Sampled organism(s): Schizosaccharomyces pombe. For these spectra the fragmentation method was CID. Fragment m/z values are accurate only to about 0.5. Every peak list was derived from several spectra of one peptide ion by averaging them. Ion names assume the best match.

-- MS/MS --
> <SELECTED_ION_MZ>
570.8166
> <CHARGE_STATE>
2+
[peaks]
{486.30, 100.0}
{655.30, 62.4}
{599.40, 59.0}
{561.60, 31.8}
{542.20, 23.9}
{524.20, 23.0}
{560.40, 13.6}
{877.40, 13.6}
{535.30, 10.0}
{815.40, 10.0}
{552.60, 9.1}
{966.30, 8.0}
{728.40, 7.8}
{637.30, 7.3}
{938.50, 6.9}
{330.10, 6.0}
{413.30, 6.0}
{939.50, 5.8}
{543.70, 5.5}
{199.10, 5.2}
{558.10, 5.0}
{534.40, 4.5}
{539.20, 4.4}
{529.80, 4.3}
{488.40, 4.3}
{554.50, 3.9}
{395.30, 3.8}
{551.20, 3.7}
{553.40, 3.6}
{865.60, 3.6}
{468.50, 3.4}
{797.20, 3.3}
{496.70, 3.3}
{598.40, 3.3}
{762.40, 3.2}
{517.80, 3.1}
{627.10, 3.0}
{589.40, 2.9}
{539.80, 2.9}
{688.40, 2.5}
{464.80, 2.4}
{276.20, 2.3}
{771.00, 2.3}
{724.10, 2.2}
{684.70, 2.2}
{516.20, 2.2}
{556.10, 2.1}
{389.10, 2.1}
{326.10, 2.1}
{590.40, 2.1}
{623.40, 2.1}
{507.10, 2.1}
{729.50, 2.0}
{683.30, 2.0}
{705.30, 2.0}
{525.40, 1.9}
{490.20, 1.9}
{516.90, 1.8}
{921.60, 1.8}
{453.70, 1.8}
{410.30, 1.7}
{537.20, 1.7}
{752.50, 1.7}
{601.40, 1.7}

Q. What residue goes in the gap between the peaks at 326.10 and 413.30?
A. Gap: 87.20 | Match: serine (S) | Residue mass: 87.03

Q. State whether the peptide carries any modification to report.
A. Yes, modified as follows: cyclisation to pyroglutamate on Q1.

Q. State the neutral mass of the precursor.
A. From (m/z − 1.00728) × 2 we get 1139.619 Da.

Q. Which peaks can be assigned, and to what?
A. 276.20 (y2 +TR); 389.10 (y3 +L); 486.30 (y4 +P); 599.40 (y5 +L); 728.40 (y6 +E); 815.40 (y7 +S); 464.80 (y8²⁺ +L); 326.10 (b3 +Q(pyro)TL); 413.30 (b4 +S); 542.20 (b5 +E); 655.30 (b6 +L); 395.30 (b4-H2O); 524.20 (b5-H2O); 637.30 (b6-H2O); 938.50 (a9); 561.60 (precursor-H2O²⁺); 729.50 (y6+i)

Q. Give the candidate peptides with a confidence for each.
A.
- Q(pyro)TLSELPLTR, probability 99%